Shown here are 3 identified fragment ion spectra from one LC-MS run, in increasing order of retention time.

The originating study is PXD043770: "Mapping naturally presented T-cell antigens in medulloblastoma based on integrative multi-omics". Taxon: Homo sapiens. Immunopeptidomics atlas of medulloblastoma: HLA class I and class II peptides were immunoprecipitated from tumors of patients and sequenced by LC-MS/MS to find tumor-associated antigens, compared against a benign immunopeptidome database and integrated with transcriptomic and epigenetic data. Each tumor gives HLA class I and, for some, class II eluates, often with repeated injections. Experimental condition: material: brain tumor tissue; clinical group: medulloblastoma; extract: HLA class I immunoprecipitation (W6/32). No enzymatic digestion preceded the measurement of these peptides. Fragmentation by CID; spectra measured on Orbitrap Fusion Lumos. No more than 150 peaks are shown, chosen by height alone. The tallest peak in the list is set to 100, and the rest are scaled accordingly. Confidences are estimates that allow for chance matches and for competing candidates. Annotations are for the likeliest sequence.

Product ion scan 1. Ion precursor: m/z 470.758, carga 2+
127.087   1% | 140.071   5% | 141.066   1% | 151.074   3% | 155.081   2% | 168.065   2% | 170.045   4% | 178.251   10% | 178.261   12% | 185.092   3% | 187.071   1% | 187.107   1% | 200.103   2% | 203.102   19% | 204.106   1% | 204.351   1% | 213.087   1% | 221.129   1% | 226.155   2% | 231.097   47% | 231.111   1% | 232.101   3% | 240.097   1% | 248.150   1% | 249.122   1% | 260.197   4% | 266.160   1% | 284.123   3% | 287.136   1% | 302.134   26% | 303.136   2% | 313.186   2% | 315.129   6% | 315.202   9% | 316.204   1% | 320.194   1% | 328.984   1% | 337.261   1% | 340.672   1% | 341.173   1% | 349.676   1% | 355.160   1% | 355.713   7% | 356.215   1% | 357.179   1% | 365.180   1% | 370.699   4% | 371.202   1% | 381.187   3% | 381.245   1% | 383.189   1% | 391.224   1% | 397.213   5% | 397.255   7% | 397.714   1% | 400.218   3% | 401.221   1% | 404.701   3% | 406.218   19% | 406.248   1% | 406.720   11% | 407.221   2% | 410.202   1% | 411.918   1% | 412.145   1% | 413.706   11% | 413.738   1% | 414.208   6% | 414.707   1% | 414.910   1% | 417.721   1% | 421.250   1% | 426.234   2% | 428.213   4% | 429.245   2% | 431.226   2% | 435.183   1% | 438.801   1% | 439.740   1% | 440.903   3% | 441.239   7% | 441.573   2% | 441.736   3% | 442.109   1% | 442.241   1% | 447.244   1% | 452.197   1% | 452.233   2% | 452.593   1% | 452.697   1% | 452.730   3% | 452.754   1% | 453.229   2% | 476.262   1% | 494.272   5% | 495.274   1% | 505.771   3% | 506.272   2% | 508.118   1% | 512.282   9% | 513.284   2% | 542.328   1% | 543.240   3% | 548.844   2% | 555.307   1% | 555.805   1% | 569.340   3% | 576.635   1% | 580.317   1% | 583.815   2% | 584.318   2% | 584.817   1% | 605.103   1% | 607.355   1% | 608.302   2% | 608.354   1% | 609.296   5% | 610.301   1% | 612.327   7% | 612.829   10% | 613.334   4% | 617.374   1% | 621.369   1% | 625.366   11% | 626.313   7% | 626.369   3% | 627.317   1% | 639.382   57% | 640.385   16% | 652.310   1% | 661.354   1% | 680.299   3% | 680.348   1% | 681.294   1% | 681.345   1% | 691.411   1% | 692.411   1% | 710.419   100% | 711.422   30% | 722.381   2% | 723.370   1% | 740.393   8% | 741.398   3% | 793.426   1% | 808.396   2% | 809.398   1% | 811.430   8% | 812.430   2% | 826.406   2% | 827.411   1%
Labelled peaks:
* 315.202 = y3 +PKA
* 429.245 = y4 +N
* 542.328 = y5 +L
* 639.382 = y6 +P
* 320.194 = y6++
* 710.419 = y7 +A
* 355.713 = y7++
* 231.097 = b2 +TE
* 302.134 = b3 +A
* 626.313 = b6 +PLN
* 723.370 = b7 +P
* 426.234 = b8++ +K
* 213.087 = b2-H2O
* 284.123 = b3-H2O
* 608.302 = b6-H2O
* 417.721 = b8-NH3++
* 203.102 = a2
* 226.155 = internal PK
* 204.106 = a2 13C
* 232.101 = b2 13C
* 303.136 = b3 13C
* 316.204 = y3 13C
* 356.215 = y7++ 13C
* 627.317 = b6 13C
* 640.385 = y6 13C
* 711.422 = y7 13C
Best candidate: TEAPLNPKA (high)
Further peaks fit a co-eluting peptide: GAADIDHKL (2+, m/z 470.25): b3 200.103, y2 260.197, b4 315.129, y3 397.255, b5 428.213, y4 512.282, b6 543.240, y5 625.366, b7 680.299, y6 740.393, b8 808.396, y7 811.430

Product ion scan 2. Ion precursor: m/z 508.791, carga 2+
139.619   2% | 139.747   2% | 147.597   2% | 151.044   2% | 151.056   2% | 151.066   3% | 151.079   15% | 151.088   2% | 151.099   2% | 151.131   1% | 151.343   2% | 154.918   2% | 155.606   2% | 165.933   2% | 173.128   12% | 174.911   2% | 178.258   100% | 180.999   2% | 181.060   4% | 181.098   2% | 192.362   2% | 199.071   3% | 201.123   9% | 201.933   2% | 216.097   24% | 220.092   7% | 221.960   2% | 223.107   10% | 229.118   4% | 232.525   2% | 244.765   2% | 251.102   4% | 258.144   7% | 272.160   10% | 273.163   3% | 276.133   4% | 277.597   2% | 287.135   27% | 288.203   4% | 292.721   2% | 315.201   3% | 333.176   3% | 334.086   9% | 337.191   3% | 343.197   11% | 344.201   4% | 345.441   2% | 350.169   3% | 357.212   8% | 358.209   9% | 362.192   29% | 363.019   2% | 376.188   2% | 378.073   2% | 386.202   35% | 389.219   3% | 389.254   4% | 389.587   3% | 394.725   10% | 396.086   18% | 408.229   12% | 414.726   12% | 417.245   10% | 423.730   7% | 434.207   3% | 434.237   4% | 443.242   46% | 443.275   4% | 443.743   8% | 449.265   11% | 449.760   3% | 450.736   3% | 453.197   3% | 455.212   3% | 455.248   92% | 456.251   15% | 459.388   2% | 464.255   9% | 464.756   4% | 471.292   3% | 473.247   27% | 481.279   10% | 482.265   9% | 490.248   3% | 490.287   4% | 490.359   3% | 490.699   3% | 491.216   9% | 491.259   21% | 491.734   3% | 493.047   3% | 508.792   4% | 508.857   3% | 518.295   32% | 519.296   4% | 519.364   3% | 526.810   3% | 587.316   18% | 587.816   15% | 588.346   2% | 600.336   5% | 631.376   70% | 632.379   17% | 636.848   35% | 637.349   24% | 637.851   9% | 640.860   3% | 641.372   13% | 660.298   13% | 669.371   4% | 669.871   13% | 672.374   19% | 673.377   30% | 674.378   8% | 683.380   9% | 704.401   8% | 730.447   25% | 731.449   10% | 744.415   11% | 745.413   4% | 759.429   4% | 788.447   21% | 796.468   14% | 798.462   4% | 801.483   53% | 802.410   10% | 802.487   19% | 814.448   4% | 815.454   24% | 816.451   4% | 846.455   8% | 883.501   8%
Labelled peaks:
* 288.203 = y2 +RL
* 417.245 = y3 +E
* 518.295 = y4 +T
* 631.376 = y5 +I
* 730.447 = y6 +V
* 801.483 = y7 +A
* 216.097 = b2 +SQ
* 287.135 = b3 +A
* 386.202 = b4 +V
* 600.336 = b6 +IT
* 443.242 = b8++ +ER
* 357.212 = y6-NH3++
* 199.071 = b2-NH3
* 481.279 = b5-H2O
* 482.265 = b5-NH3
* 434.237 = b8-H2O++
* 358.209 = a4
* 508.792 = precursor++
* 443.743 = b8++ 13C
* 519.296 = y4 13C
* 632.379 = y5 13C
* 731.449 = y6 13C
* 802.487 = y7 13C
Best candidate: SQAVITERL (high)
Taxon: Homo sapiens

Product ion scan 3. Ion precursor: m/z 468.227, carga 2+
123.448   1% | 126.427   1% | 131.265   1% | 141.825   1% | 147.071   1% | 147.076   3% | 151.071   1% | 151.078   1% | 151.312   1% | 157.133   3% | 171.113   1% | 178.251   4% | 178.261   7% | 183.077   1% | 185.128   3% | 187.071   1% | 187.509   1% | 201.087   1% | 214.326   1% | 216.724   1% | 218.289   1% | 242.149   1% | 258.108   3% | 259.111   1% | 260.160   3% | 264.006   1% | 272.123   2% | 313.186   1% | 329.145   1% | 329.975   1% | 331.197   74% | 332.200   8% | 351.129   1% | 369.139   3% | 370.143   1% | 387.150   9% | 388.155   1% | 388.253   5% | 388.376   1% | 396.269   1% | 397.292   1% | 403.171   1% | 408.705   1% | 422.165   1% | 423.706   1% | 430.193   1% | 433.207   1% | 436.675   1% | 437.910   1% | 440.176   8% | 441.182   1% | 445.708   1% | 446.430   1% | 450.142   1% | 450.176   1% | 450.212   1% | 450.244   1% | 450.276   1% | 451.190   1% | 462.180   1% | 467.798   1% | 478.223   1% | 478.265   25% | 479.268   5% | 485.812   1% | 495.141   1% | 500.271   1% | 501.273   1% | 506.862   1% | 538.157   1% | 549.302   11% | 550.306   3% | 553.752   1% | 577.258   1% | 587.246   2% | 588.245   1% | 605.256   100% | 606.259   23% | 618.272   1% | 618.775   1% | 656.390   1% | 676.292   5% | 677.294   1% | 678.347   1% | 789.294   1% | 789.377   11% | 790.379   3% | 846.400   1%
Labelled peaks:
* 147.076 = y2 +GA
* 260.160 = y3 +I
* 331.197 = y4 +A
* 478.265 = y5 +F
* 549.302 = y6 +A
* 678.347 = y7 +E
* 187.071 = b2 +GE
* 258.108 = b3 +A
* 387.150 = b4 +E
* 605.256 = b6 +AF
* 676.292 = b7 +A
* 789.377 = b8 +I
* 846.400 = b9 +G
* 242.149 = y3-H2O
* 313.186 = y4-H2O
* 369.139 = b4-H2O
* 440.176 = b5-H2O
* 587.246 = b6-H2O
* 577.258 = a6
* 157.133 = internal AI-CO
* 171.113 = internal IG
* 183.077 = internal EA-H2O
* 185.128 = internal AI
* 201.087 = internal EA
* 272.123 = internal AEA
* 259.111 = b3 13C
* 332.200 = y4 13C
* 370.143 = b4-H2O 13C
* 388.155 = b4 13C
* 441.182 = b5-H2O 13C
* 479.268 = y5 13C
* 550.306 = y6 13C
* 588.245 = b6-H2O 13C
* 606.259 = b6 13C
* 677.294 = b7 13C
* 790.379 = b8 13C
Best candidate: GEAEAFAIGA (high)
Taxon: Homo sapiens